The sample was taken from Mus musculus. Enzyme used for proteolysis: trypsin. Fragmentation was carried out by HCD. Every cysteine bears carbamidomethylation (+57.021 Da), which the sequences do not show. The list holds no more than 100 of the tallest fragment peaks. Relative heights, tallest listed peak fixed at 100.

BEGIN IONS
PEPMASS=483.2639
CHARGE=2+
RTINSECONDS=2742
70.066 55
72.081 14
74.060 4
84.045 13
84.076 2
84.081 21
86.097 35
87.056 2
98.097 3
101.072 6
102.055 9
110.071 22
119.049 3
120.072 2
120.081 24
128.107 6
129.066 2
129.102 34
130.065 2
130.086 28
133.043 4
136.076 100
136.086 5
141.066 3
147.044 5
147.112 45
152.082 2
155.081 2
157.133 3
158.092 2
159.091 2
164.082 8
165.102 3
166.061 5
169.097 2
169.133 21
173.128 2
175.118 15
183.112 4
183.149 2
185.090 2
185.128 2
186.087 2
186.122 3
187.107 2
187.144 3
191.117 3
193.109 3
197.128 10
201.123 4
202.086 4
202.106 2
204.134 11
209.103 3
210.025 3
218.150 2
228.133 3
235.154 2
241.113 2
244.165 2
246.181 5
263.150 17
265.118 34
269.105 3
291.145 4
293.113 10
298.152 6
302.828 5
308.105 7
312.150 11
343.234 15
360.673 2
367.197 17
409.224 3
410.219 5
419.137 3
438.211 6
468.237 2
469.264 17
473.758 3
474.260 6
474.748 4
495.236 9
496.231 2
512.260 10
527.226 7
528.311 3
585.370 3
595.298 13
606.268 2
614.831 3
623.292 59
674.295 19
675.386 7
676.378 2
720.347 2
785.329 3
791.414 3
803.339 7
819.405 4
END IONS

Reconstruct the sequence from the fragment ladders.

With a charge of 2+, the precursor at m/z 483.2639 amounts to 964.513 Da as a neutral molecule.

y ladder, read from the C-terminal end, beginning with water plus a proton (19.018):
y1 147.112: +128.094 = K
y2 244.165: +97.053 = P
y3 343.234: +99.069 = V
What remains between the final y ion and the whole peptide (MH+)? 622.29 = a gap, not read here

Take a proton (1.007) as the start and read the b series from the N-terminus:
b1 141.066: +140.059 = N with the terminal +26.02
b 495.236: +354.170 = a gap, not read here
b 623.292: +128.056 = Q
b 819.405: +196.113 = a gap (could be P + V, in either order)
Last b ion to whole peptide (MH+, less water): 128.10 = K

Sequence with mass gaps: [Delta:H(2)C(2)]-N<gap 354.170>QVPK.

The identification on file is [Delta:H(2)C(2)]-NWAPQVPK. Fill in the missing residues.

Gap 354.170 -> WAP (354.169)
Calculated mass 964.513 Da; observed 964.513 Da.

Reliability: 85%
Annotated peaks: 147.112 (y1), 244.165 (y2), 343.234 (y3), 141.066 (b1), 495.236 (b4), 623.292 (b5), 819.405 (b7), 129.102 (y1-18), 130.086 (y1-17), 606.268 (b5-17), 595.298 (a5), 791.414 (a7), 474.260 (parent-18^2), 474.748 (parent-17^2), 70.066 (Imm-P), 72.081 (Imm-V), 84.045 (Imm-Q-17), 84.081 (Imm-K-17), 87.056 (Imm-N), 101.072 (Imm-Q), 159.091 (Imm-W)